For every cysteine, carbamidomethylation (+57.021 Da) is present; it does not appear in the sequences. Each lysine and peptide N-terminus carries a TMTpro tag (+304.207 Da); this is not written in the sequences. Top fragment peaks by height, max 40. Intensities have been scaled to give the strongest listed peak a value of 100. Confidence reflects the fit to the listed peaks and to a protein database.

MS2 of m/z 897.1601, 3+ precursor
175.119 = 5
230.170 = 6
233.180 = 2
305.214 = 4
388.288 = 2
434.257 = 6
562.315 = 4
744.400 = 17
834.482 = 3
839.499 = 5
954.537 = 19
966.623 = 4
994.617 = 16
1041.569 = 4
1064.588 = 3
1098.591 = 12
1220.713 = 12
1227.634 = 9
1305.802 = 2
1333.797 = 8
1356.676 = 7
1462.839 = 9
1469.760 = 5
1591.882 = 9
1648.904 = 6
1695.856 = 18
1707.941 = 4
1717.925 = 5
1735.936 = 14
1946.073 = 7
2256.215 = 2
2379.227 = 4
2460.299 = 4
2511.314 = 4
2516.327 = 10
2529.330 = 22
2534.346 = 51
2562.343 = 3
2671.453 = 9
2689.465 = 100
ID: EQKPEIEEGSPLPTAATQR
Est. probability: 99%
Also possible: none in contention
Chemical formula: C104[13C]14H195N27[15N]4O39; Mass error: +0.2 ppm; Intensity explained: 71%; Bonds covered: 11 of 18; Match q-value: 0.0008; From protein: Band 4.1-like protein 2 isoform X1 (EPB41L2, A0A9F2QVX8); Protein positions: 35-53; Stretches of unproven order: P4-E5, P11-L12, P13-Q18
Ions assigned:
175.119: y1
305.214: cleaved tag
434.257: b1
562.315: b2
744.400: y7
954.537: y9
966.623: a3
994.617: b3
1041.569: y10
1064.588: y17(2+)
1098.591: y11
1220.713: b5
1227.634: y12
1305.802: a6
1333.797: b6
1356.676: y13
1462.839: b7
1469.760: y14
1591.882: b8
1648.904: b9
1695.856: y16
1707.941: a10
1717.925: b10-H2O
1735.936: b10
1946.073: b12
2256.215: y18
2689.465: precursor

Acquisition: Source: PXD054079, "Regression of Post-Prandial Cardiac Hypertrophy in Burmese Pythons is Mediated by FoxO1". Species of origin: Python bivittatus. Sample conditions: material: heart ventricle tissue; mixed: pooled feeding timepoints (TMT multiplex). Proteins were proteolysed with trypsin. Mass spectrometer: Q Exactive HF-X. Multiply charged fragments may be listed at their singly charged m/z, since the data were charge-deconvoluted.